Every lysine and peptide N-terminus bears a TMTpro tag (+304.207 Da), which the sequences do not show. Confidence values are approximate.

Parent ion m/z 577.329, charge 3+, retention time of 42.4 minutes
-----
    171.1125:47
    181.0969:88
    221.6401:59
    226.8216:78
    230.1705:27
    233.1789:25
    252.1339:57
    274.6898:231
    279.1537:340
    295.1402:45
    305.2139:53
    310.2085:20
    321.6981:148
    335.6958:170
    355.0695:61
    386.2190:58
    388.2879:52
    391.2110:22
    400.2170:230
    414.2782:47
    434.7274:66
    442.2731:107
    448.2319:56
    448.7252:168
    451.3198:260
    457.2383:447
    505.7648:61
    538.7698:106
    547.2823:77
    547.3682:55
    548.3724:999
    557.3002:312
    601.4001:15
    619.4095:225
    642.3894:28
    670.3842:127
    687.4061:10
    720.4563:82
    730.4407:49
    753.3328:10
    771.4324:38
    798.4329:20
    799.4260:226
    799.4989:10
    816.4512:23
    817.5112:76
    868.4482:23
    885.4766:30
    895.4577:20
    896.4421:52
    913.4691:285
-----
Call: HDLENPTAPK (99%)
Modifications: only the fixed ones; Elemental formula: C64[13C]14H126N16[15N]4O23; Theoretical neutral mass: 1728.9656 Da; Explained intensity: 82%; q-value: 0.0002
Fragment matches:
221.6401  b1++
274.6898  y2++
279.1537  b2++
305.2139  tag ion
310.2085  y3++
335.6958  b3++
391.2110  b4-H2O++
400.2170  b4++
414.2782  a1
442.2731  b1
448.2319  b5-H2O++
448.7252  b5-NH3++
451.3198  y1
457.2383  b5++
505.7648  b6++
547.2823  b7-H2O++
548.3724  y2
557.3002  b2
601.4001  y3-H2O
619.4095  y3
642.3894  a3
670.3842  b3
720.4563  y4
771.4324  a4
799.4260  b4
799.4989  y5-H2O
817.5112  y5
885.4766  a5
895.4577  b5-H2O
896.4421  b5-NH3
913.4691  b5

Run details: The sample was digested using trypsin. Spectrometer: Orbitrap Fusion Lumos.